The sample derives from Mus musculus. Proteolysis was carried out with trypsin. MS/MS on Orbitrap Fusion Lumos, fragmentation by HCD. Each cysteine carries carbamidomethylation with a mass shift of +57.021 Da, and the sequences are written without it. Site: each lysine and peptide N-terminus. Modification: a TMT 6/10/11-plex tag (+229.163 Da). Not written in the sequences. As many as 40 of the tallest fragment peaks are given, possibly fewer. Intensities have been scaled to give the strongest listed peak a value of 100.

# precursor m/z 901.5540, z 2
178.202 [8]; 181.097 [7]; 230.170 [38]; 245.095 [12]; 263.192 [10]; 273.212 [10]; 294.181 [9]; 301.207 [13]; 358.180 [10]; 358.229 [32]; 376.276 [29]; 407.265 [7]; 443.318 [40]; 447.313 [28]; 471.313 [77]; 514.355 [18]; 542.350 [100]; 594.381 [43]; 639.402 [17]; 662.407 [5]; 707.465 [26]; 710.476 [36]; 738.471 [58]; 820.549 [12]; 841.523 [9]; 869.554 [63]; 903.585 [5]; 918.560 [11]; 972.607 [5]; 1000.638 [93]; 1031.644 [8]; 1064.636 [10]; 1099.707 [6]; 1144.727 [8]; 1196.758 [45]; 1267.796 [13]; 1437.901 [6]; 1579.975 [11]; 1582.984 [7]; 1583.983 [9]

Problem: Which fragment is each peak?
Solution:
ion	m/z
y1	376.276
y2	447.313
y3	594.381
y4	707.465
y5	820.549
y7	1064.636
b1	301.207
b2	358.229
b3	471.313
b4	542.350
b5	639.402
b6	738.471
y6-CH4SO	903.585
y7-CH4SO	1000.638
y8-CH4SO	1099.707
y9-CH4SO	1196.758
y10-CH4SO	1267.796
y12-CH4SO	1437.901
b8-CH4SO	918.560
b9-CH4SO	1031.644
b10-CH4SO	1144.727
a1	273.212
a3	443.318
a4	514.355
a6	710.476
prec-CH4SO++	869.554
int(PM[+15.9949])	245.095
int(PVP)	294.181
int(PM[+15.9949]I)	358.180
intact tag	230.170

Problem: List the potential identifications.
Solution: AGLAPVPM[+15.9949]IIFAK (very high, 99%)

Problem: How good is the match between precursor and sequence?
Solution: The calculated m/z comes out at 901.5543, for an error of -0.4 ppm.

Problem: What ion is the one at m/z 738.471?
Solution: The identity of the m/z 738.471 peak is b6: the first 6 residues (AGLAPV), charge 1+.